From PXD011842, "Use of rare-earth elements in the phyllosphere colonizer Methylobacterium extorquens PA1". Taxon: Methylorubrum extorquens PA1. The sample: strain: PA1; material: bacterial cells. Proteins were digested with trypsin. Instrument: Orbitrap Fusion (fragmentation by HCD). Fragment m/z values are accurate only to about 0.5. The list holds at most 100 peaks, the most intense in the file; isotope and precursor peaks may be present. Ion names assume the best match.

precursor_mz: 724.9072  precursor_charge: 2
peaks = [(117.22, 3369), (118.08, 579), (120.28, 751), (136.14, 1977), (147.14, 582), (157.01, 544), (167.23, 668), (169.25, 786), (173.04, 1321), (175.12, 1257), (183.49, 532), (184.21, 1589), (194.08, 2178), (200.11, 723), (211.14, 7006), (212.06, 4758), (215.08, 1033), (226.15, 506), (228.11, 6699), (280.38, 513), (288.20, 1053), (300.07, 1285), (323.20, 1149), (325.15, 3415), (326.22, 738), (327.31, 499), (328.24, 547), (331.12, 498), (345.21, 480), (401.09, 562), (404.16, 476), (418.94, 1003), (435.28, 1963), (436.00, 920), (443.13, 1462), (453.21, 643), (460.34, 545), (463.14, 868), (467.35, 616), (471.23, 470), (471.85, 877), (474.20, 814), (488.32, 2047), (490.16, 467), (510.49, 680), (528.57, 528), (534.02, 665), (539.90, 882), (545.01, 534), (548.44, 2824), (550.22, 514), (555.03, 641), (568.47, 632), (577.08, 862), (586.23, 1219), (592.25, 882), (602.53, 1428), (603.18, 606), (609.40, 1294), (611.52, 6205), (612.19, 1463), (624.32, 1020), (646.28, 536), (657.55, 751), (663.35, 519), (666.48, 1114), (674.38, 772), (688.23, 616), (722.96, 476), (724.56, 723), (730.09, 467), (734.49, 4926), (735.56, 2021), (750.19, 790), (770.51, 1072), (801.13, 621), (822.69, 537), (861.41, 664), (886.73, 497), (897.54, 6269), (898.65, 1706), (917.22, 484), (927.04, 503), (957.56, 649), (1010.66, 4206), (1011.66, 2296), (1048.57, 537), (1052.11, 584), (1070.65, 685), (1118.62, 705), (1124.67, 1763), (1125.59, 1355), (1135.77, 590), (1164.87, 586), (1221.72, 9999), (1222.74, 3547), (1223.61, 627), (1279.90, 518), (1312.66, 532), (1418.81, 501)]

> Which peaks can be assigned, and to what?
136.14: imm(Y)
175.12: y1
200.11: a2
211.14: b2-17
228.11: b2
288.20: y2
325.15: b3
435.28: y3
548.44: y4
611.52: y9^2
734.49: y5
735.56: y5 isotope
897.54: y6
898.65: y6 isotope
1010.66: y7
1011.66: y7 isotope
1124.67: y8
1125.59: y8 isotope
1221.72: y9
1222.74: y9 isotope

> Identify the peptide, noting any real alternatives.
VQPNLYWLFLR (0.99)

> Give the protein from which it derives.
MxaC protein (mxaC, A0A2N9AKN3), residues 221 to 231; the same sequence is also encoded elsewhere (other genes: 1).